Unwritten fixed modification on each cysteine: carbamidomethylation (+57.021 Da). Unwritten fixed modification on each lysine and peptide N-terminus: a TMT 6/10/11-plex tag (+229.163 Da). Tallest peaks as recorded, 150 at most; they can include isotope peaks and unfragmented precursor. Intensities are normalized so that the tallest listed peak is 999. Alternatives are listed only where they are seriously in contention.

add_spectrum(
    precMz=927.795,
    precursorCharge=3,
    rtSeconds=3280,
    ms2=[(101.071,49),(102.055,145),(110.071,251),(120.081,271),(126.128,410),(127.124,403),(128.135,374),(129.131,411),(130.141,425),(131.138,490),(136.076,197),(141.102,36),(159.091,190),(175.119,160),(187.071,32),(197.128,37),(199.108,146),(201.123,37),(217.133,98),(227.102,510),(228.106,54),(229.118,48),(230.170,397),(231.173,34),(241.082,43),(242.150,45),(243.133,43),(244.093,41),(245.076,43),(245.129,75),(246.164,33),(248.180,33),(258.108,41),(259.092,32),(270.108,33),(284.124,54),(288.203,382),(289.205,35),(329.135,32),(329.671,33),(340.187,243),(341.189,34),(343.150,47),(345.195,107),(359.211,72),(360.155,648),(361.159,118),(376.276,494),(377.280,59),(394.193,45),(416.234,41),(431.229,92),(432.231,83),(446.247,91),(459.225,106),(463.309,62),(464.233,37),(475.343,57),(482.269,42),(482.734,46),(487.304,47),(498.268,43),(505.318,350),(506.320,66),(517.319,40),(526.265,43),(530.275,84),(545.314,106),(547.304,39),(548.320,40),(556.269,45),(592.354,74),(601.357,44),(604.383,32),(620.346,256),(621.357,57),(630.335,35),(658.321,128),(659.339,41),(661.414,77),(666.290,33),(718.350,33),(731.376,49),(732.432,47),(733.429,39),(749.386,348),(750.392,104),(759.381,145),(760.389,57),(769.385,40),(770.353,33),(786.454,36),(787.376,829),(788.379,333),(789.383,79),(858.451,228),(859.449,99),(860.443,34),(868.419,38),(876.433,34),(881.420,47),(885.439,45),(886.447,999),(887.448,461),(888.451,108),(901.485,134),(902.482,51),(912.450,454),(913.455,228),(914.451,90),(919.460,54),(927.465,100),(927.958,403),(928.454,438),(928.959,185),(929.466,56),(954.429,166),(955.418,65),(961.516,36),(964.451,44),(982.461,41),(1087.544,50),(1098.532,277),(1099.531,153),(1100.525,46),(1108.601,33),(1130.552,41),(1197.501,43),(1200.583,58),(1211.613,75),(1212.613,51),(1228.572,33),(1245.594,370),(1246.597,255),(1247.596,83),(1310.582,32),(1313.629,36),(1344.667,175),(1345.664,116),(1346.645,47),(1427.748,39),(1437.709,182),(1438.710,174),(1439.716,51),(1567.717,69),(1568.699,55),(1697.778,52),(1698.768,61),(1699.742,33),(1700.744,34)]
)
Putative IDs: {"EGNQEVPFDVPELWYEDEK": "almost certain, 99%"}
Chemical formula: C121[13C]8H187N25[15N]2O41 | Monoisotopic mass: 2780.3587 Da | Intensity explained: 72% | Bonds covered: 14 of 18 | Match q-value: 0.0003 | Order taken from the database: Q4-E5, P7-D9, P11-E12
Ion assignments:
b6+: 886.447
b5+: 787.376
internal PFD: 360.155
internal PE: 227.102
y1+: 376.276
reporter ion: 131.138
b6+ iso1: 887.448
y5+: 912.450
reporter ion: 130.141
reporter ion: 129.131
reporter ion: 126.128
reporter ion: 127.124
whole tag: 230.170
reporter ion: 128.135
b9+: 1245.594
y2+: 505.318
y4+: 749.386
b5+ iso1: 788.379
y6+: 1098.532
Imm-F: 120.081
y3+: 620.346
b9+ iso1: 1246.597
internal PEL: 340.187
y5+ iso1: 913.455
a6+: 858.451
Imm-Y: 136.076
Imm-W: 159.091
y9+: 1437.709
b10+: 1344.667
y9+ iso1: 1438.710
y6+ iso1: 1099.531
internal PE-CO: 199.108
a5+: 759.381
Imm-E: 102.055
internal PFD iso1: 361.159
b10+ iso1: 1345.664
b6+ iso2: 888.451
internal VPFD: 459.225
y4+ iso1: 750.392
a6+ iso1: 859.449
internal PF-CO: 217.133
y5+ iso2: 914.451
b3+: 530.275
b9+ iso2: 1247.596
y17+++: 789.383
internal PF: 245.129
y7+: 1211.613
b1+: 359.211
y2+ iso1: 506.320
y1+ iso1: 377.280
a5+ iso1: 760.389
internal PE iso1: 228.106
y9+ iso2: 1439.716
y7+ iso1: 1212.613
y4-H2O+: 731.376
Imm-Q: 101.071
internal EV: 229.118
y2-H2O+: 487.304
y6+ iso2: 1100.525
internal PELW: 526.265
internal ED: 245.076
internal EL: 243.133
b2+: 416.234
internal QE: 258.108
internal EV-CO: 201.123
internal VP: 197.128
whole tag iso1: 231.173
internal PEL iso1: 341.189
b5-NH3+: 770.353
b9-NH3+: 1228.572

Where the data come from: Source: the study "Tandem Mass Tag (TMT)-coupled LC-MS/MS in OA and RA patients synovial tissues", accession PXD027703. The sample was sourced from Homo sapiens. Synovial tissue lysed in SDT buffer (SDS, Tris, DTT), trypsin digestion, TMT labelling, high pH reversed-phase fractionation into fractions, LC-MS/MS on Q Exactive. Sample conditions: run type: fraction series; material: synovial tissue; mixed groups: rheumatoid arthritis pools and osteoarthritis pools; extract: high pH reversed-phase peptide fraction. Digestion: trypsin. Setup: Q Exactive, HCD.